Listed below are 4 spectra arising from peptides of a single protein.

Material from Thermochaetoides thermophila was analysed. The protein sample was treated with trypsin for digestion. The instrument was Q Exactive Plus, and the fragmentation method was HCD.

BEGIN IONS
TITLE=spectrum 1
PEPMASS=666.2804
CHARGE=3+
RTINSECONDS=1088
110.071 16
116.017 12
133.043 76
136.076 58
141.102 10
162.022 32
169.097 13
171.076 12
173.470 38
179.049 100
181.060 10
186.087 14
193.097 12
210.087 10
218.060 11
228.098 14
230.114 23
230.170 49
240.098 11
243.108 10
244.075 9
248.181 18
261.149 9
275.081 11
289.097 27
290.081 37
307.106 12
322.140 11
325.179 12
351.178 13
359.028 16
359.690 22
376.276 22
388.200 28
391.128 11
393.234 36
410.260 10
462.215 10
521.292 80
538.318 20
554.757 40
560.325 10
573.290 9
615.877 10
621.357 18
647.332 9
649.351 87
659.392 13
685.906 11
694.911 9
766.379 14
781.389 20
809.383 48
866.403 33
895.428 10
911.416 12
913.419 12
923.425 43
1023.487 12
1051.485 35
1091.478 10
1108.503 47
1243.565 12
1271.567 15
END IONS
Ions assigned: 133.04 (Imm-C(cam)), 136.08 (Imm-Y), 179.05 (y1), 186.09 (int GQ), 218.06 (int C[+57.0215]G), 230.11 (int TQ), 230.17 (whole tag), 243.11 (int GGQ), 275.08 (int C[+57.0215]GG), 289.10 (y2-H2O), 290.08 (y2-NH3), 307.11 (y2), 322.14 (int GYT), 391.13 (y3-NH3), 393.23 (b1), 521.29 (b2), 621.36 (a3), 649.35 (b3), 781.39 (a4), 809.38 (b4), 866.40 (b5), 895.43 (a6), 923.43 (b6), 1023.49 (a7), 1051.49 (b7), 1091.48 (b8-NH3), 1108.50 (b8), 1243.57 (a9), 1271.57 (b9)
Proposed peptide: [+229.1629]-YQQC[+57.0215]GGQGYTGC[+57.0215]TQC[+57.0215]
Confidence: near certain, 99%

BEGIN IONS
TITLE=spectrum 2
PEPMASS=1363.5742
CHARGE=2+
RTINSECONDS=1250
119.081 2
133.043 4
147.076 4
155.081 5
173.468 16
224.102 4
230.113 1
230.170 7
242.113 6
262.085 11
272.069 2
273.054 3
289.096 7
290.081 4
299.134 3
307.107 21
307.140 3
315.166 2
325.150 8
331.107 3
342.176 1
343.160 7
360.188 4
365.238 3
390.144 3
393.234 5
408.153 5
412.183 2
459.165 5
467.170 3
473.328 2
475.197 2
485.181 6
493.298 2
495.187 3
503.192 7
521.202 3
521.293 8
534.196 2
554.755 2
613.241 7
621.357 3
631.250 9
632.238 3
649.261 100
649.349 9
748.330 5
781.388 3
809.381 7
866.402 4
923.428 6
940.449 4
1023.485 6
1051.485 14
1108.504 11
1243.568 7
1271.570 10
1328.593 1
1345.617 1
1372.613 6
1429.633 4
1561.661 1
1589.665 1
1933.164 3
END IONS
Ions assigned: 133.04 (Imm-C(cam)), 147.08 (y1), 155.08 (int PG), 224.10 (int PGS-H2O), 230.11 (int TQ), 230.17 (whole tag), 242.11 (int PGS), 262.09 (int C[+57.0215]T), 289.10 (y2-H2O), 290.08 (y2-NH3), 307.11 (y2), 343.16 (int PGST), 365.24 (a1), 390.14 (y3-H2O), 393.23 (b1), 408.15 (y3), 493.30 (a2), 495.19 (y4), 503.19 (int PGSTC[+57.0215]), 521.29 (b2), 534.20 (y5-H2O), 621.36 (a3), 631.25 (y6-H2O), 632.24 (y6-NH3), 649.26 (y6), 649.35 (b3), 748.33 (y7), 781.39 (a4), 809.38 (b4), 866.40 (b5), 923.43 (b6), 1023.49 (a7), 1051.49 (b7), 1108.50 (b8), 1243.57 (a9), 1271.57 (b9), 1372.61 (b10), 1429.63 (b11), 1589.67 (b12)
Proposed peptide: [+229.1629]-YQQC[+57.0215]GGQGYTGC[+57.0215]TQC[+57.0215]VPGSTC[+57.0215]Q
Confidence: near certain, 99%

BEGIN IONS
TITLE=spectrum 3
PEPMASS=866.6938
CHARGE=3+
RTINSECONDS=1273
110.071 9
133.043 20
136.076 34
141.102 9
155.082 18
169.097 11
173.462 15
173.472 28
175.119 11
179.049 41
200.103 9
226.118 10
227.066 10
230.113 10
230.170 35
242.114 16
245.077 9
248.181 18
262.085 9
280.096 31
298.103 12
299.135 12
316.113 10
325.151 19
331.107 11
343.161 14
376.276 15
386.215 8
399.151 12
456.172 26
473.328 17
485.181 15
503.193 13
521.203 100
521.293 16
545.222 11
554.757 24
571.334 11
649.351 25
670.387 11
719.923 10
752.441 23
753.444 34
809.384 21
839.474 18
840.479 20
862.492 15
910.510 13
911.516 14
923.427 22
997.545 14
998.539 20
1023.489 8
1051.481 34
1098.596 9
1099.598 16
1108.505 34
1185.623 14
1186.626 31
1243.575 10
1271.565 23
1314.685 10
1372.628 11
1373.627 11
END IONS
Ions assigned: 133.04 (Imm-C(cam)), 136.08 (Imm-Y), 179.05 (y1), 230.17 (whole tag), 242.11 (int PGS), 262.09 (y2-H2O), 280.10 (y2), 343.16 (int PGST), 503.19 (y5-H2O), 521.20 (y5), 521.29 (b2), 649.35 (b3), 809.38 (b4), 923.43 (b6), 1023.49 (a7), 1051.48 (b7), 1108.51 (b8), 1243.58 (a9), 1271.57 (b9), 1372.63 (b10), 1373.63 (b10 iso1)
Proposed peptide: [+229.1629]-YQQC[+57.0215]GGQGYTGC[+57.0215]TQC[+57.0215]VPGSTC[+57.0215]
Confidence: near certain, 99%

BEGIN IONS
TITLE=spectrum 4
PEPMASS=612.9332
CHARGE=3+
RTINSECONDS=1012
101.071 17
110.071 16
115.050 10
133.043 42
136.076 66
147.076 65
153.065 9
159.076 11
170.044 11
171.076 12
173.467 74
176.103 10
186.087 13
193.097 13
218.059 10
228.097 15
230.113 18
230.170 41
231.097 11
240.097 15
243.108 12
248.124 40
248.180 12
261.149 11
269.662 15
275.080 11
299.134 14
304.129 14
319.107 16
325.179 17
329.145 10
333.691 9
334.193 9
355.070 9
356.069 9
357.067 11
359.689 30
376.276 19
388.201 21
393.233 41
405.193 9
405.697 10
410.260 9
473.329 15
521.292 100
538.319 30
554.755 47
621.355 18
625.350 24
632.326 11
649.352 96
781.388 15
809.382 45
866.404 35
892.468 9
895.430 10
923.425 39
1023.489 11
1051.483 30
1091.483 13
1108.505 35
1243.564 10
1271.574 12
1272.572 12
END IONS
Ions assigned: 101.07 (Imm-Q), 115.05 (int GG), 133.04 (Imm-C(cam)), 136.08 (Imm-Y), 147.08 (y1), 159.08 (int TG), 186.09 (int GQ), 218.06 (int C[+57.0215]G), 230.11 (y2-H2O), 230.17 (whole tag), 231.10 (y2-NH3), 243.11 (int GGQ), 248.12 (y2), 275.08 (int C[+57.0215]GG), 319.11 (int TGC[+57.0215]), 393.23 (b1), 521.29 (b2), 621.36 (a3), 632.33 (b3-NH3), 649.35 (b3), 781.39 (a4), 809.38 (b4), 866.40 (b5), 895.43 (a6), 923.43 (b6), 1023.49 (a7), 1051.48 (b7), 1091.48 (b8-NH3), 1108.51 (b8), 1271.57 (b9), 1272.57 (b9 iso1)
Proposed peptide: [+229.1629]-YQQC[+57.0215]GGQGYTGC[+57.0215]TQ
Confidence: near certain, 99%

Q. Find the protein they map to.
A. lytic cellulose monooxygenase (C4-dehydrogenating) (CTHT_0022130, G0S408, Chaetomium thermophilum).

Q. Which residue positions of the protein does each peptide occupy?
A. YQQCGGQGYTGCTQ (290-303), YQQCGGQGYTGCTQC (290-304), YQQCGGQGYTGCTQCVPGSTC (290-310), YQQCGGQGYTGCTQCVPGSTCQ (290-311).

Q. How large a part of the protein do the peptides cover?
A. 22 out of 322 residues (7%).